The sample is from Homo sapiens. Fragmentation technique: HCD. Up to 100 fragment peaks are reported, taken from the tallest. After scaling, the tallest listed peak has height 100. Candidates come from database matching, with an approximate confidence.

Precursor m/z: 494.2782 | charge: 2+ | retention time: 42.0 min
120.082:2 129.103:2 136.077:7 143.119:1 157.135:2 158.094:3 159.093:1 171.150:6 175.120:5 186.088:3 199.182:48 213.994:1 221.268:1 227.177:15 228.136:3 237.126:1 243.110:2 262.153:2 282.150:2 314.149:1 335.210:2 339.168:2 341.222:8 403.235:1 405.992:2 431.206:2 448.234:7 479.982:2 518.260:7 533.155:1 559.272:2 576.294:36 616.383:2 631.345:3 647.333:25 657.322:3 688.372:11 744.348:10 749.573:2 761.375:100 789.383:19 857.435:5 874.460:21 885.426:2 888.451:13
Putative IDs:
- LLNAQLC(cam)R	75%
- ILNAGAWSR	20%
Precursor neutral mass: 986.542 Da
Annotation, assuming the first: 761.375 [y6] | 199.182 [a2] | 576.294 [y4] | 647.333 [y5] | 874.460 [y7] | 227.177 [b2] | 744.348 [y6-NH3] | 341.222 [b3] | 448.234 [y3] | 175.120 [y1] | 857.435 [y7-NH3] | 228.136 [int LN] | 158.094 [y1-NH3] | 186.088 [int NA] | 431.206 [y3-NH3] | 559.272 [y4-NH3] | 314.149 [int NAQ]